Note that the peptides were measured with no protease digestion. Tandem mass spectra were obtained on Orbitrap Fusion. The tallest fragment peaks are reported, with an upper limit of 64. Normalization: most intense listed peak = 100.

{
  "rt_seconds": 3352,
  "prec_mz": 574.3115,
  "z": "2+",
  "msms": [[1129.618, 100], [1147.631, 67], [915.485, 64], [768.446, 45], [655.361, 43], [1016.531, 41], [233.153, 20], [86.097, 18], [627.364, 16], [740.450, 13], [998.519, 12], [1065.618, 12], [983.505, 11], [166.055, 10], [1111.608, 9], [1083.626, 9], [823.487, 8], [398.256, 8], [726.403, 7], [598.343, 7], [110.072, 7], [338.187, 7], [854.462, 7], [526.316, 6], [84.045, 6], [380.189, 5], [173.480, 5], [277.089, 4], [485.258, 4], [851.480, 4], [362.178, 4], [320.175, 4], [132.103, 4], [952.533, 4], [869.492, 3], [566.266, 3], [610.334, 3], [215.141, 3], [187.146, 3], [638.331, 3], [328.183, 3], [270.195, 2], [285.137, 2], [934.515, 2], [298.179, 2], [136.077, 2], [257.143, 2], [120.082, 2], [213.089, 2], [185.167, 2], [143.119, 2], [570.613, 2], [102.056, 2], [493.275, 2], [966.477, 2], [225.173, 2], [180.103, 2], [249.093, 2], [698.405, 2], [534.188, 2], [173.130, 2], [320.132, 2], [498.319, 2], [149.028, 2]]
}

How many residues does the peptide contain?
Length: 9 residues.

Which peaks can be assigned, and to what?
imm E-H2O at 84.05, imm L/I at 86.10, imm E at 102.06, y1 at 132.10, y2-H2O at 215.14, y2 at 233.15, int. M[+15.9949]T at 249.09, b2 at 270.20, b5²⁺ at 328.18, y3-H2O at 362.18, y3 at 380.19, b3 at 398.26, y4 at 493.28, a4 at 498.32, b4 at 526.32, a5 at 627.36, b5-NH3 at 638.33, b5 at 655.36, a6 at 740.45, b6 at 768.45, b7-CH4SO at 851.48, b7 at 915.49, b8-CH4SO at 952.53, b8-H2O at 998.52, b8 at 1016.53, precursor at 1147.63

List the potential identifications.
RLQQELM[+15.9949]TL (prob. 99%)

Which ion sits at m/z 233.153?
Peak m/z 233.153 -> y2: the last 2 residues (TL), charge 1+.

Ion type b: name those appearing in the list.
b2, b3, b4, b5, b6, b7 and b8.

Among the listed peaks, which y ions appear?
y1, y2, y3 and y4.